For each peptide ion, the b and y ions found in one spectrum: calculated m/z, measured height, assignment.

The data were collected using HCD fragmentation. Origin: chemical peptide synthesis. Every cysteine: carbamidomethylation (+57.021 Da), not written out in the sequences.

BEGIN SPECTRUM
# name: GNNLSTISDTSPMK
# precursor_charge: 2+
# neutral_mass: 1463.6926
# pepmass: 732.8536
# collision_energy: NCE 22
m/z;intensity (%);ion
1318.594;2;b13
1293.635;4;y12
1179.593;11;y11
1090.501;5;b11
1066.509;100;y10
1003.469;2;b10
979.477;36;y9
878.429;20;y8
787.394;2;b8
765.345;53;y7
700.362;9;b7
678.313;12;y6
647.321;7;y12 2+
587.278;5;b6
563.286;3;y5
486.231;9;b5
462.238;9;y4
399.199;35;b4
375.206;16;y3
286.115;24;b3
172.072;7;b2
147.113;3;y1
END SPECTRUM

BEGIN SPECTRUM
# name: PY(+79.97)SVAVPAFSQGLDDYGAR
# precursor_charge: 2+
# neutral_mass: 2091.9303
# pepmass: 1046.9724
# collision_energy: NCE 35
m/z;intensity (%);ion
1566.755;3;y15
1495.718;10;y14
1397.650;16;b13
1396.649;100;y13
1299.596;2;y12
1228.559;3;y11
1081.491;4;y10
866.400;3;y8
697.296;3;b6
598.227;55;b5
581.268;25;y5
527.190;43;b4
466.241;46;y4
428.122;41;b3
341.090;38;b2
175.119;8;y1
END SPECTRUM

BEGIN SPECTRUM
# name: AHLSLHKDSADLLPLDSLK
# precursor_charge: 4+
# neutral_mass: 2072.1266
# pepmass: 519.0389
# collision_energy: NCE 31
m/z;intensity (%);ion
1175.580;1;b11
785.477;2;y7
701.378;2;b13 2+
672.393;100;y6
659.362;4;b6
644.836;41;b12 2+
588.294;36;b11 2+
575.340;13;y5
530.780;5;b10 2+
522.303;3;b5
495.262;1;b9 2+
462.256;13;y4
451.746;1;b8 2+
430.226;5;b12 3+
409.219;4;b4
392.532;4;b11 3+
347.229;9;y3
336.700;42;y6 2+
322.187;15;b3
260.197;1;y2
209.103;41;b2
147.113;5;y1
END SPECTRUM

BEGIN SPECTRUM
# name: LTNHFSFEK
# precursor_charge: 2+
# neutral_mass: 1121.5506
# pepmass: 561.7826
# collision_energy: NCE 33
m/z;intensity (%);ion
1009.474;39;y8
976.452;21;b8
908.426;64;y7
847.410;16;b7
794.383;66;y6
700.341;20;b6
657.324;90;y5
613.309;22;b5
510.256;62;y4
505.241;66;y8 2+
466.241;18;b4
454.717;36;y7 2+
423.224;15;y3
397.695;46;y6 2+
276.155;22;y2
215.139;23;b2
147.113;100;y1
END SPECTRUM

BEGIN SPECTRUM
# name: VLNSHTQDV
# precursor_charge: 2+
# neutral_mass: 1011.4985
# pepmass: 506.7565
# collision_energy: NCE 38
m/z;intensity (%);ion
913.437;47;y8
895.427;41;b8
800.353;89;y7
686.310;43;y6
652.341;19;b6
599.278;88;y5
462.219;16;y4
457.222;24;y8 2+
414.235;5;b4
361.172;10;y3
327.203;10;b3
233.113;53;y2
213.160;100;b2
118.086;66;y1
END SPECTRUM

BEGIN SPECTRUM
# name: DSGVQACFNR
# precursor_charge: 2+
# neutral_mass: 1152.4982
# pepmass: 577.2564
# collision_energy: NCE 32
m/z;intensity (%);ion
951.447;20;y8
894.425;13;y7
795.357;100;y6
667.298;70;y5
596.261;39;y4
436.230;14;y3
359.156;17;b4
289.162;13;y2
260.088;28;b3
203.066;5;b2
175.119;46;y1
END SPECTRUM

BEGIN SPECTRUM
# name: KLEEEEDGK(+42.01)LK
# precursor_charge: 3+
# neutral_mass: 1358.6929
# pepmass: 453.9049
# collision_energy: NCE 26
m/z;intensity (%);ion
758.357;22;b6
731.393;19;y6
629.314;50;b5
602.351;100;y5
550.759;13;b9 2+
500.271;29;b4
495.243;6;y8 2+
487.324;35;y4
430.302;14;y3
379.682;6;b6 2+
371.229;13;b3
301.679;16;y5 2+
260.197;20;y2
244.166;3;y4 2+
242.186;18;b2
147.113;53;y1
END SPECTRUM

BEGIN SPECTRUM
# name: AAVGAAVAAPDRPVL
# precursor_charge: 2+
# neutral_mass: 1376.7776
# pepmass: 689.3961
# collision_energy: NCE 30
m/z;intensity (%);ion
1235.711;2;y13
1136.642;20;y12
1079.621;8;y11
1050.569;2;b12
1008.584;33;y10
937.547;44;y9
838.478;100;y8
767.441;55;y7
696.404;74;y6
682.388;3;b9
611.351;11;b8
599.351;2;y5
540.314;18;b7
484.324;12;y4
469.277;10;y9 2+
441.246;58;b6
384.224;4;y7 2+
370.208;35;b5
328.223;3;y3
299.171;32;b4
242.150;11;b3
143.081;8;b2
END SPECTRUM

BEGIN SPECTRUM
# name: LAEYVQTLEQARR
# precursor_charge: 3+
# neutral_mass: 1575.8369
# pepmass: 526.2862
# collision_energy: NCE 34
m/z;intensity (%);ion
1001.549;3;y8
873.490;4;y7
772.442;2;y6
732.384;79;y12 2+
696.865;100;y11 2+
659.358;3;y5
632.344;67;y10 2+
550.812;49;y9 2+
530.316;12;y4
501.278;39;y8 2+
477.234;2;b4
437.249;15;y7 2+
402.257;2;y3
386.725;5;y6 2+
330.183;3;y5 2+
314.171;16;b3
265.662;4;y4 2+
185.128;74;b2
175.119;45;y1
END SPECTRUM

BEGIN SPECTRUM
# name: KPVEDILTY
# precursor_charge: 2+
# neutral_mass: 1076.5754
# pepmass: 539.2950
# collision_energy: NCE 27
m/z;intensity (%);ion
896.509;57;b8
795.461;100;b7
682.377;37;b6
569.293;6;b5
454.266;2;b4
448.758;14;b8 2+
398.234;2;b7 2+
396.213;2;y3
325.223;2;b3
283.129;68;y2
226.155;1;b2
182.081;66;y1
END SPECTRUM

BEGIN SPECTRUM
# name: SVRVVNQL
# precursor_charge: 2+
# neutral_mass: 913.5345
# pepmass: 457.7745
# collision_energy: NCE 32
m/z;intensity (%);ion
783.447;39;b7
728.441;10;y6
655.389;100;b6
541.346;77;b5
442.277;37;b4
392.227;8;b7 2+
374.203;2;y3
343.209;34;b3
328.198;14;b6 2+
271.176;5;b5 2+
260.160;5;y2
221.642;2;b4 2+
187.108;11;b2
132.102;34;y1
END SPECTRUM

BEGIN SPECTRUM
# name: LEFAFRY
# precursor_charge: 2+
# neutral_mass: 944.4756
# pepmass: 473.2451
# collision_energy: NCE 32
m/z;intensity (%);ion
832.399;31;y6
703.356;100;y5
556.288;30;y4
485.251;16;y3
390.202;2;b3
338.182;4;y2
243.134;26;b2
182.081;2;y1
END SPECTRUM

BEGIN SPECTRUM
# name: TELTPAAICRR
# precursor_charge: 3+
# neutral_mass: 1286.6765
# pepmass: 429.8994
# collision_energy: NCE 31
m/z;intensity (%);ion
843.462;4;y7
746.409;1;y6
675.372;1;y5
593.822;22;y10 2+
529.300;100;y9 2+
491.251;1;y3
472.758;35;y8 2+
422.235;66;y7 2+
373.708;2;y6 2+
344.182;2;b3
231.098;25;b2
175.119;6;y1
END SPECTRUM

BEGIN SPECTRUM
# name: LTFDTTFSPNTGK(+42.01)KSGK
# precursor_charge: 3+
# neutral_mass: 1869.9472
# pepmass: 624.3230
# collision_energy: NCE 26
m/z;intensity (%);ion
1192.632;4;y11
1045.564;10;y10
958.532;13;y9
879.439;32;y16 2+
828.915;100;y15 2+
755.381;41;y14 2+
747.436;2;y7
697.867;33;y13 2+
647.344;19;y12 2+
646.388;2;y6
596.820;15;y11 2+
523.285;10;y10 2+
479.769;10;y9 2+
477.234;3;b4
419.261;2;y4
291.166;2;y3
215.139;22;b2
END SPECTRUM